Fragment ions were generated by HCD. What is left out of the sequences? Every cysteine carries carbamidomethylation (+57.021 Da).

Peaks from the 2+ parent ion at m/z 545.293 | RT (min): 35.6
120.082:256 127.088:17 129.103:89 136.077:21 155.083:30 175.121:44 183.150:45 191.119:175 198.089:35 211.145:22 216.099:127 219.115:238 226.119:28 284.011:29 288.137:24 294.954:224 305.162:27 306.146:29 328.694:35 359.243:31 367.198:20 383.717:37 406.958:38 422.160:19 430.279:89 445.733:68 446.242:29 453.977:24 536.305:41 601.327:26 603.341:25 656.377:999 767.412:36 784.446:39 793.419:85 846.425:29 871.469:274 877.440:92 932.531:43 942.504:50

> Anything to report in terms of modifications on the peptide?
No modification to report.

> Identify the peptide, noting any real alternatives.
FASQPEAALR, 0.99

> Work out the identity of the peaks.
- y6, 656.377
- y8, 871.469
- immonium F, 120.082
- b2, 219.115
- a2, 191.119
- int. SQ, 216.099
- y4, 430.279
- y9, 942.504
- y1, 175.121
- y7, 784.446
- y7-H2O++, 383.717
- y7-NH3, 767.412
- int. SQ-H2O, 198.089
- y6++, 328.694
- y3, 359.243
- b3, 306.146
- int. QP, 226.119
- b3-H2O, 288.137

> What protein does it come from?
Protein mab-21-like 4 (MAB21L4, Q08AI8), residues 365 to 374.

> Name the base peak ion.
Assignment for m/z 656.377: y6, i.e. the last 6 residues (PEAALR), charge 1+.

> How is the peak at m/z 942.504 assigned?
The identity of the m/z 942.504 peak is y9: the last 9 residues (ASQPEAALR), charge 1+.

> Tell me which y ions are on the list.
y1, y3, y4, y6, y7, y8 and y9.